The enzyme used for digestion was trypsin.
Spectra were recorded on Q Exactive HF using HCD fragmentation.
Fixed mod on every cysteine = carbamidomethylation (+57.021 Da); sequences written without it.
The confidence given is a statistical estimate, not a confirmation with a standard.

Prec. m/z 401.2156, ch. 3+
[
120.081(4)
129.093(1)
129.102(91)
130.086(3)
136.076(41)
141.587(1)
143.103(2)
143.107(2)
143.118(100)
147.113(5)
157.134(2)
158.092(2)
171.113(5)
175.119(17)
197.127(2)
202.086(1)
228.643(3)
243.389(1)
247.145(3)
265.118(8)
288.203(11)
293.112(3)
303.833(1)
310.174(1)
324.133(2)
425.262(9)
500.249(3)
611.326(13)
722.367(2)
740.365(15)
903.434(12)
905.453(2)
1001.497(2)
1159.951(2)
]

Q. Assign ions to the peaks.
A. a_2 = 143.118 | Y immonium = 136.076 | y_1 = 175.119 | y_6 = 740.365 | y_5 = 611.326 | y_7 = 903.434 | y_2 = 288.203 | y_3 = 425.262 | internal YE-CO = 265.118 | b_2 = 171.113 | internal YE = 293.112 | y_1-NH3 = 158.092

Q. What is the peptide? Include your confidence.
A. GIKYEGEHIR (prob. 99%)

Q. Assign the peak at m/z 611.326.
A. m/z 611.326: y_5, the last 5 residues (GEHIR), charge 1+.

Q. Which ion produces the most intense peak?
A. The signal at m/z 143.118 corresponds to a_2, namely the first 2 residues (GI), charge 1+, minus CO.